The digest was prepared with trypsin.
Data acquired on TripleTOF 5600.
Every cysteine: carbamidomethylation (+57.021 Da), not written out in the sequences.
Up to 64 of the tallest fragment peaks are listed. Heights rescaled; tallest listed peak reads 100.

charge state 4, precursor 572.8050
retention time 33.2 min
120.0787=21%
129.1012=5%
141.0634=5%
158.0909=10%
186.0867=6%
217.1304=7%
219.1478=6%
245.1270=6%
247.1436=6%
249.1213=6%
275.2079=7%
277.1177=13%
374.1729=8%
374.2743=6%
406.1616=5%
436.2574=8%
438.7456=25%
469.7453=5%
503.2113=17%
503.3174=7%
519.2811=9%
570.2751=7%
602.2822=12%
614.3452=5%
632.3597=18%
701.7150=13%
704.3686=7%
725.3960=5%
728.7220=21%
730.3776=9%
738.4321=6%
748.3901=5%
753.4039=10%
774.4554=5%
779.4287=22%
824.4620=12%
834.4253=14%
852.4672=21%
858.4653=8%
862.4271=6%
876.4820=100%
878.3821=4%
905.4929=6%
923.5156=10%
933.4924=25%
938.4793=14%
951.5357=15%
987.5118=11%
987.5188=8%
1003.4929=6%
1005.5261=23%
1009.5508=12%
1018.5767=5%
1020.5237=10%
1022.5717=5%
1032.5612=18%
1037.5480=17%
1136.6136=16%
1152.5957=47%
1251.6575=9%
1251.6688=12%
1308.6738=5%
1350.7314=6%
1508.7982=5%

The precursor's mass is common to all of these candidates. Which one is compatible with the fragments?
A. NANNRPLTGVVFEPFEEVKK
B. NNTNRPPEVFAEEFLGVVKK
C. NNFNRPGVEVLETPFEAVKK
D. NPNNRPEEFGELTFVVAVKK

NANNRPLTGVVFEPFEEVKK, candidate A.

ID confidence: near certain, 99%
Assignments: 120.0787 immonium F | 129.1012 y1-H2O | 158.0909 a2 | 186.0867 b2 | 219.1478 internal VF-CO | 245.1270 internal PF | 247.1436 internal VF | 249.1213 internal FE-CO | 275.2079 y2 | 277.1177 internal FE | 374.1729 internal FEP | 374.2743 y3 | 406.1616 internal FEE | 438.7456 y7++ | 469.7453 b9++ | 503.2113 internal EPFE | 503.3174 y4 | 519.2811 b10++ | 570.2751 b5 | 602.2822 internal PFEEV | 614.3452 y5-H2O | 632.3597 y5 | 701.7150 y18+++ | 704.3686 y12++ | 725.3960 y19+++ | 730.3776 internal PFEEVK | 779.4287 y6 | 858.4653 y7-H2O | 876.4820 y7 | 938.4793 b9 | 987.5118 y8-H2O | 1005.5261 y8 | 1009.5508 a10 | 1020.5237 b10-NH3 | 1037.5480 b10 | 1136.6136 b11 | 1152.5957 y9 | 1251.6575 y10 | 1350.7314 y11 | 1508.7982 y13